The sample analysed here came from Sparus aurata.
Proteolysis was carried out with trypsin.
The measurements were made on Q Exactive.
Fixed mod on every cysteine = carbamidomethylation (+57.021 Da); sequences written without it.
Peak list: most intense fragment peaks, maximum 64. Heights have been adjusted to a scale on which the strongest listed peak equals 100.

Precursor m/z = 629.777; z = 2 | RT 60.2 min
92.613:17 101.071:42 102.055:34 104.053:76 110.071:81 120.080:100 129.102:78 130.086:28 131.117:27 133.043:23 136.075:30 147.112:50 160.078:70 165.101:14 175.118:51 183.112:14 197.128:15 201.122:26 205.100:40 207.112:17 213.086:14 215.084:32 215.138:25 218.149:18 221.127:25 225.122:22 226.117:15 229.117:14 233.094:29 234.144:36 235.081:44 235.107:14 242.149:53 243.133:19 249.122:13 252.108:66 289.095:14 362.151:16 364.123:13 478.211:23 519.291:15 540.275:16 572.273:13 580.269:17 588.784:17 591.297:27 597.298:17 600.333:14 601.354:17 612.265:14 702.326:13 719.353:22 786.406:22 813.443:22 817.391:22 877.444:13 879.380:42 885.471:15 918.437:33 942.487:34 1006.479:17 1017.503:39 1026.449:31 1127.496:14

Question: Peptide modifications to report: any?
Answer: No, none.

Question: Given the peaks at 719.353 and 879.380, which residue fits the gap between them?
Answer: Subtraction gives 160.027, which matches the residue mass of cysteine (C) with carbamidomethylation (160.031).

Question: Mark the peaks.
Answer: {"147.112": "y1 +K", "234.144": "y2 +S", "478.211": "y4 +DE", "591.297": "y5 +L", "719.353": "y6 +Q", "879.380": "y7 +C", "1026.449": "y8 +F", "1127.496": "y9 +T", "233.094": "b2 +MT", "129.102": "y1-H2O", "130.086": "y1-NH3", "702.326": "y6-NH3", "215.084": "b2-H2O", "362.151": "b3-H2O", "205.100": "a2", "101.071": "Imm-Q", "102.055": "Imm-E", "104.053": "Imm-M", "120.080": "Imm-F", "133.043": "Imm-C(cam)"}

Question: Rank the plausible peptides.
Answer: MTFCQLDESK 99%

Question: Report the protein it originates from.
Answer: FinTRIM family, member 83 (ftr83, A0A671U860), residues 381 to 390.

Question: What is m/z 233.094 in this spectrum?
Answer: m/z 233.094 represents b2, namely the first 2 residues (MT), charge 1+.

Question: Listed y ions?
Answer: y1, y2, y4, y5, y6, y7, y8 and y9.

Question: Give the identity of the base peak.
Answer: What appears at m/z 120.080 is Imm-F, namely the immonium ion of phenylalanine.